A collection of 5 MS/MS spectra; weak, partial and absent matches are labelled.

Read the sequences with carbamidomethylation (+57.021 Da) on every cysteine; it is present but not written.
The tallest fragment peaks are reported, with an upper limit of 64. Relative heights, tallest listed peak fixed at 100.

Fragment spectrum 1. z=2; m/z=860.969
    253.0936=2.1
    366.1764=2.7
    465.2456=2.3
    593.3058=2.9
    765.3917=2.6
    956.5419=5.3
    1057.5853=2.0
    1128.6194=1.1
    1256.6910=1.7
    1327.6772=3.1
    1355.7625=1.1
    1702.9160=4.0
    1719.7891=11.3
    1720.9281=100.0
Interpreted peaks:
956.54 y8
1057.59 y9 +T
1128.62 y10 +A
1256.69 y11 +Q
1355.76 y12 +V
253.09 b2 +DH
366.18 b3 +L
465.25 b4 +V
593.31 b5 +Q
765.39 b7 +AT
1720.93 prec
Assignment: DHLVQATPANLK[+86.0368]EAK (35%) or another sequence or form (65%)

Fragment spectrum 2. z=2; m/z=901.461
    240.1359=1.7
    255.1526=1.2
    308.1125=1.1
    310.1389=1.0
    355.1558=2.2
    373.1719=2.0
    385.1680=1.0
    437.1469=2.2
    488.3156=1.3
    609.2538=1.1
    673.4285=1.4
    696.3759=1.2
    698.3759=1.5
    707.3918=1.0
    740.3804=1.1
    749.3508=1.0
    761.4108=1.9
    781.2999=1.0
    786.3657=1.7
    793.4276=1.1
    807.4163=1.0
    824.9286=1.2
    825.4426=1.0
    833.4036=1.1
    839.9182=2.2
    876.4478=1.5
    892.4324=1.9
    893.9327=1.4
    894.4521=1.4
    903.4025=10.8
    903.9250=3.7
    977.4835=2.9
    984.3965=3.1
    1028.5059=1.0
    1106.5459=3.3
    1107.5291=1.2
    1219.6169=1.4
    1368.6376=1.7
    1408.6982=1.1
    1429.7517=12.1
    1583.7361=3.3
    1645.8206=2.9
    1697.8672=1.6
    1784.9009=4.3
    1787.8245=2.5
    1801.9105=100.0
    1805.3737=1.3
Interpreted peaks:
488.32 y3 +K[+86.0368]VR
761.41 y6 +TGD
876.45 y7 +D
977.48 y8 +T
1106.55 y9 +E
1219.62 y10 +L
1429.75 y12 +PL
1645.82 y14 +SE
373.17 b4
825.44 b8
355.16 b4-H2O
807.42 b8-H2O
1801.91 prec
Assignment: GVSEPLLETDTGDK[+86.0368]VR (90%)

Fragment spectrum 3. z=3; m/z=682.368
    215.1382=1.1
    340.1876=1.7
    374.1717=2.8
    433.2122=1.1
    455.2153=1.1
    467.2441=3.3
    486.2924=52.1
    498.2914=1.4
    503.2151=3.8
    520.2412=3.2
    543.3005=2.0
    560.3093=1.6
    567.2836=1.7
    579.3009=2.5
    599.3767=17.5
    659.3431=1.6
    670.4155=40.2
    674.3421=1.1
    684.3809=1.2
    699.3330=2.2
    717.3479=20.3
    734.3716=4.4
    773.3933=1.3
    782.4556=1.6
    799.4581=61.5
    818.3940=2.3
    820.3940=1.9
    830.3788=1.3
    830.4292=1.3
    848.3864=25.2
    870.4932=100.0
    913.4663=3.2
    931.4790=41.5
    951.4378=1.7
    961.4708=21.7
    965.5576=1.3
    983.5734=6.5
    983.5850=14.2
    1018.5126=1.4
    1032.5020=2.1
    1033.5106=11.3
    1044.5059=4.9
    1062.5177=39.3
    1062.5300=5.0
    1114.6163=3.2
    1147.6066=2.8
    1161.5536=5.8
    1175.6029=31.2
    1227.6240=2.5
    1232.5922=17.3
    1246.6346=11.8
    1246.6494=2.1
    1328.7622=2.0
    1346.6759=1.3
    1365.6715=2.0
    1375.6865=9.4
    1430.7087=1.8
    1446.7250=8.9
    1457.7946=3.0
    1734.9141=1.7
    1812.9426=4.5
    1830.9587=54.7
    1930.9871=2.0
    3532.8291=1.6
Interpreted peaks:
486.29 y4
599.38 y5 +I
670.42 y6 +A
799.46 y7 +E
870.49 y8 +A
983.57 y9 +I
1114.62 y10 +M
1328.76 y11 +K[+86.0368]
1457.79 y12 +E
1830.96 y15 +PFE
215.14 b2 +IT
717.35 b6
931.48 b7 +K[+86.0368]
1062.52 b8 +M
1175.60 b9 +I
1246.63 b10 +A
1375.69 b11 +E
1446.73 b12 +A
965.56 y9-H2O
1812.94 y15-H2O
699.33 b6-H2O
913.47 b7-H2O
1044.51 b8-H2O
579.30 b9-H2O++
1147.61 a9
340.19 int IPE
374.17 int PFE
503.22 int PFEE
848.39 int PFEEK[+86.0368]M
Assignment: ITPFEEK[+86.0368]MIAEAIPELK (90%)

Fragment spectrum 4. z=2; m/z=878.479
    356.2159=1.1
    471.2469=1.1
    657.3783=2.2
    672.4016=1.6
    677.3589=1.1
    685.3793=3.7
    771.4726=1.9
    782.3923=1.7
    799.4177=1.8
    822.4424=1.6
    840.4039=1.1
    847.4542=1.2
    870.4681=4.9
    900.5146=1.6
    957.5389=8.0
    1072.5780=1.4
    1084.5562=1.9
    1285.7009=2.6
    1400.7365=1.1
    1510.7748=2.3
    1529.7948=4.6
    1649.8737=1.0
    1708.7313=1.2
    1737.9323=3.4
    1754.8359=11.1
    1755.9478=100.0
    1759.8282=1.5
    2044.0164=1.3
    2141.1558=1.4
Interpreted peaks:
672.40 y6
771.47 y7 +V
900.51 y8 +E
957.54 y9 +G
1285.70 y11 +K[+86.0368]N
1400.74 y12 +D
1529.79 y13 +E
356.22 b3 +LLE
471.25 b4 +D
685.38 b5 +K[+86.0368]
799.42 b6 +N
1084.56 b9 +GEV
1510.77 b13
782.39 b6-NH3
657.38 a5
1755.95 prec
Assignment: LLEDK[+86.0368]NGEVQNLAVK (90%)

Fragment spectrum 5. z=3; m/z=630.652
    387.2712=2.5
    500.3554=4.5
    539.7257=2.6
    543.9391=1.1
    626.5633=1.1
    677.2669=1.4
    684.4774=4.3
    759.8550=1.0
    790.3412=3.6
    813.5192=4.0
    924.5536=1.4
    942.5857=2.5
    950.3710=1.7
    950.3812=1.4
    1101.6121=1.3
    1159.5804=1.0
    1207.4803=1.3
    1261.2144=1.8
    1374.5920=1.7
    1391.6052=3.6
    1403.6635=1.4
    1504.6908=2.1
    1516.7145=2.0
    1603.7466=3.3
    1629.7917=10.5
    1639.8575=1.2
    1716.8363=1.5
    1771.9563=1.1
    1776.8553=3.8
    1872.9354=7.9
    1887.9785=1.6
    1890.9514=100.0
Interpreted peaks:
1159.58 y9
1516.71 y12 +NNE
1629.79 y13 +I
1776.86 y14 +F
Assignment: IFINNEWHDSVSSK[+86.0368]K (25%) or IFINNEWHDSVSSKK[+86.0368] (10%) or another sequence or form (65%)
Positional isomers that this scan does not fully resolve.

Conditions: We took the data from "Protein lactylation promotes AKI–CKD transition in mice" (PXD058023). Organism of origin: Mus musculus. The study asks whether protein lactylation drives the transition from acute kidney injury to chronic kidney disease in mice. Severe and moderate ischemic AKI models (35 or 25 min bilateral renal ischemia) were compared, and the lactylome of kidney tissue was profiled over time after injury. Digestion: trypsin. Instrument: timsTOF Pro. Charge deconvolution was applied to those fragments whose charge was readable.